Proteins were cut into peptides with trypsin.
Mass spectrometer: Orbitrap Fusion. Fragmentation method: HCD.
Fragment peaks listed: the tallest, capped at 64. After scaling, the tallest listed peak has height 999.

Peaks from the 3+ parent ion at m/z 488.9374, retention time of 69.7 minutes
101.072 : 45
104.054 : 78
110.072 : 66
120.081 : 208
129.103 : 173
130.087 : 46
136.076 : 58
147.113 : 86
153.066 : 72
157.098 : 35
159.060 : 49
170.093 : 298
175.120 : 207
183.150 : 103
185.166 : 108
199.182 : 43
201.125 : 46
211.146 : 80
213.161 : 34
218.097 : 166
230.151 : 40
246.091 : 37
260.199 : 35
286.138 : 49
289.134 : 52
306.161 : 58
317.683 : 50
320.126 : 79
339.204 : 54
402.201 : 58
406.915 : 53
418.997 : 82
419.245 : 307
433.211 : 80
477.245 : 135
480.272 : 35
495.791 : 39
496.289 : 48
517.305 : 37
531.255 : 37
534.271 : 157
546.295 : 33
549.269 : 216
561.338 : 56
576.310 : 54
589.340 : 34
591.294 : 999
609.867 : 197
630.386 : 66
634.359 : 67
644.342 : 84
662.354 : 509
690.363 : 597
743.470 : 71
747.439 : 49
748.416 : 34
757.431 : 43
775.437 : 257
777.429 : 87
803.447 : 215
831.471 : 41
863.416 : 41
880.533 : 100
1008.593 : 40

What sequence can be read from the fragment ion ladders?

The 3+ precursor at m/z 488.9374 corresponds to a neutral mass of 1463.790 Da.

y ions in order from the C-terminus, measured from water plus a proton (19.018):
y1 175.120: +156.102 = R
y2 306.161: +131.041 = M
y3 419.245: +113.084 = L/I
y4 534.271: +115.026 = D
y5 591.294: +57.023 = G
y6 690.363: +99.069 = V
y7 803.447: +113.084 = L/I
Remaining mass between the last y ion and MH+: 661.35 = unidentified residues

The b ladder begins at 1.007 (a proton) and is read from the N-terminus:
b2 230.151: +229.144 = a gap (could be K + T, in either order)
b4 402.201: +172.050 = a gap (could be D + G, in either order)
b5 549.269: +147.068 = F
b6 662.354: +113.085 = L/I
b7 775.437: +113.083 = L/I

So far the sequence reads [gap 229.144][gap 172.050]FLLVGDLMR, with masses in place of the unread parts. I and L are not distinguished.

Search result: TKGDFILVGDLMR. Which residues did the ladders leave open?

229.144 Da is TK, whose residues add up to 229.143.
172.050 Da is GD, whose residues add up to 172.048.
Its calculated mass is 1463.781 Da, and the precursor gives 1463.790.

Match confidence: 99%
Ions assigned: 104.054 [imm M] | 120.081 [imm F] | 129.103 [VG-CO internal] | 157.098 [VG internal] | 175.120 [y1] | 185.166 [LV-CO internal] | 213.161 [LV internal] | 230.151 [b2] | 286.138 [GDL internal] | 289.134 [y2-NH3] | 306.161 [y2] | 320.126 [GDF internal] | 402.201 [b4] | 419.245 [y3] | 433.211 [GDFI internal] | 531.255 [b5-H2O] | 534.271 [y4] | 549.269 [b5] | 591.294 [y5] | 634.359 [a6] | 644.342 [b6-H2O] | 662.354 [b6] | 690.363 [y6] | 747.439 [a7] | 757.431 [b7-H2O] | 775.437 [b7] | 803.447 [y7]